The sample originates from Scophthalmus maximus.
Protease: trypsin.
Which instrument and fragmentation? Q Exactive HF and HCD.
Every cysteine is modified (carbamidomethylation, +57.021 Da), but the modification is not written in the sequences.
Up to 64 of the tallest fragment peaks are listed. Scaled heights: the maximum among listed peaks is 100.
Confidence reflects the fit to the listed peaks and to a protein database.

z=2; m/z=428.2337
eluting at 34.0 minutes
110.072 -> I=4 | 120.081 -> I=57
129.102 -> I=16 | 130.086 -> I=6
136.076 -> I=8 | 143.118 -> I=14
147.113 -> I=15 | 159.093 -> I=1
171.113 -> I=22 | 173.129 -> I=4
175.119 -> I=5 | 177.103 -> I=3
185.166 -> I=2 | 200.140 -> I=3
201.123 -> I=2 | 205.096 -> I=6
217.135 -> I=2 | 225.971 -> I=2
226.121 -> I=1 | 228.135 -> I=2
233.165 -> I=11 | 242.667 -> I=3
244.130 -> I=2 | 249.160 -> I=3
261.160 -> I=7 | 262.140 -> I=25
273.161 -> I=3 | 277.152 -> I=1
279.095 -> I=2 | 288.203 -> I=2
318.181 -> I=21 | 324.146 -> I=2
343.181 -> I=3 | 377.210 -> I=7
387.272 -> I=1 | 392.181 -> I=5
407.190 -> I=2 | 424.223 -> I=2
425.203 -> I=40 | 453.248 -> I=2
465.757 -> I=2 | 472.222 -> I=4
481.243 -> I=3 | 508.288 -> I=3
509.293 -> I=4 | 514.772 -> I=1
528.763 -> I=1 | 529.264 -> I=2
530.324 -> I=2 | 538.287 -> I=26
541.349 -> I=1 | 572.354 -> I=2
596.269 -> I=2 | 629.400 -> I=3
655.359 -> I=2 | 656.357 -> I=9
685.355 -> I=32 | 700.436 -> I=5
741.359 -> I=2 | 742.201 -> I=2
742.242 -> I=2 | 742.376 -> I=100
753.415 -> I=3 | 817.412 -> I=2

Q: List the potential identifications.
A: LGFLYDK (99%)

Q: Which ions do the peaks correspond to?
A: 120.081 (immonium F) | 129.102 (y(1)-H2O) | 130.086 (y(1)-NH3) | 136.076 (immonium Y) | 143.118 (a(2)) | 147.113 (y(1)) | 171.113 (b(2)) | 177.103 (internal GF-CO) | 205.096 (internal GF) | 233.165 (internal FL-CO) | 244.130 (y(2)-H2O) | 261.160 (internal FL) | 262.140 (y(2)) | 279.095 (internal YD) | 318.181 (b(3)) | 343.181 (y(5) 2+) | 392.181 (internal LYD) | 407.190 (y(3)-H2O) | 424.223 (internal FLY) | 425.203 (y(3)) | 481.243 (internal GFLY) | 538.287 (y(4)) | 685.355 (y(5)) | 742.376 (y(6))

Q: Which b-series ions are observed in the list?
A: b2 and b3.